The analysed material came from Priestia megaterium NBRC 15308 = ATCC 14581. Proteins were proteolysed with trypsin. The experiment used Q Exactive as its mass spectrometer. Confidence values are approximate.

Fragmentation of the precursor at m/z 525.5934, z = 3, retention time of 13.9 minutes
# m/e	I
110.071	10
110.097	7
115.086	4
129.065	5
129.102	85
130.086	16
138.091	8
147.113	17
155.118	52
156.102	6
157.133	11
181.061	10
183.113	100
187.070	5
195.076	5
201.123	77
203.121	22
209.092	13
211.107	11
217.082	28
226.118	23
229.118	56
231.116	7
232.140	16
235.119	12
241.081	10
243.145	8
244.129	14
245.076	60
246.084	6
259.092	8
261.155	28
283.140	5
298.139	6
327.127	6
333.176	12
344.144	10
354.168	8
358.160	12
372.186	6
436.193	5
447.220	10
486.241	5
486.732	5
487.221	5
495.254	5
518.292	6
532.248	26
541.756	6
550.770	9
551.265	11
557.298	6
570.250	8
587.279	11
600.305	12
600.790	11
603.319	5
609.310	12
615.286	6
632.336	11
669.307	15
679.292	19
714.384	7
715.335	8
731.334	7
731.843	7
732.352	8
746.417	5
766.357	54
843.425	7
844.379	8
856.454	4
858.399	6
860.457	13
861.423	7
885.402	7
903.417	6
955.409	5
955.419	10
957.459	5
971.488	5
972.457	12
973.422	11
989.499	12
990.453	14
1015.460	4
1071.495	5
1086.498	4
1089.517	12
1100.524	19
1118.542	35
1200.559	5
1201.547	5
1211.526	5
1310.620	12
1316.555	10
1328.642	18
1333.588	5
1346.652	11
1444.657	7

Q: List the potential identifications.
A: LDEVEEERKGENK
Confidence: near certain, 99%
Next best: -

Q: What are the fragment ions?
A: 129.102 is y1-H2O, 130.086 is y1-NH3, 147.113 is y1, 201.123 is a2, 211.107 is b2-H2O, 229.118 is b2, 243.145 is y2-H2O, 244.129 is y2-NH3, 261.155 is y2, 344.144 is int DEV, 358.160 is b3, 372.186 is y3-H2O, 447.220 is y4, 495.254 is y8^2, 550.770 is y9-H2O^2, 551.265 is y9-NH3^2, 557.298 is y5-H2O, 600.305 is y10-H2O^2, 600.790 is y10-NH3^2, 609.310 is y10^2, 714.384 is y6-NH3, 843.425 is y7-NH3, 860.457 is y7, 971.488 is y8-H2O, 989.499 is y8, 1100.524 is y9-H2O, 1118.542 is y9, 1328.642 is y11-H2O, 1346.652 is y11, 1444.657 is y12-NH3